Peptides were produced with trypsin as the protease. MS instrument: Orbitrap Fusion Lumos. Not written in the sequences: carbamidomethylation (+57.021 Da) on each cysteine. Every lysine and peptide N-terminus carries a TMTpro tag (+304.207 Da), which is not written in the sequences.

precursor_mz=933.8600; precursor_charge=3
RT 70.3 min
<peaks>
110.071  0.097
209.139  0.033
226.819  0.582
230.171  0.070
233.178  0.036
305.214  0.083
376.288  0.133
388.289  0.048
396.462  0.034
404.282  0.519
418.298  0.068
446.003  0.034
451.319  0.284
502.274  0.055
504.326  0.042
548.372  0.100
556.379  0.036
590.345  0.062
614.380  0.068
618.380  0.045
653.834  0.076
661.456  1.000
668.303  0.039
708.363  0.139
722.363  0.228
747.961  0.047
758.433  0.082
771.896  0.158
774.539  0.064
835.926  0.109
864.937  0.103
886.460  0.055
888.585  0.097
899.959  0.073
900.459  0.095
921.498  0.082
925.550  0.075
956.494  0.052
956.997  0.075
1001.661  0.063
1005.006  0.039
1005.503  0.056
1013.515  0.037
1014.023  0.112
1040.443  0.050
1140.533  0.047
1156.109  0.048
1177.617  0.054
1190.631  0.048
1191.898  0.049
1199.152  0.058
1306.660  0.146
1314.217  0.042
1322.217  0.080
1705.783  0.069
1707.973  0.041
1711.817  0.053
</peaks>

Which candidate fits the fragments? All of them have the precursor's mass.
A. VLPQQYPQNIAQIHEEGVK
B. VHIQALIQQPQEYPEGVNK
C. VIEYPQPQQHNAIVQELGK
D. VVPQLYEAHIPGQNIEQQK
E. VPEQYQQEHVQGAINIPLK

E

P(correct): 99%
Fragment annotation: H immonium = 110.07; whole tag = 305.21; a1 = 376.29; b1 = 404.28; y1 = 451.32; y3 = 661.46; b9²⁺ = 722.36; b4 = 758.43; b10²⁺ = 771.90; y4 = 774.54; b11²⁺ = 835.93; y5 = 888.59; b13²⁺ = 899.96; b13²⁺ M+1 = 900.46; b5 = 921.50; b14²⁺ = 956.49; b14²⁺ M+1 = 957.00; y6 = 1001.66; b15-NH3²⁺ = 1005.01; b15-NH3²⁺ M+1 = 1005.50; b15²⁺ = 1013.52; b7 = 1177.62; b8 = 1306.66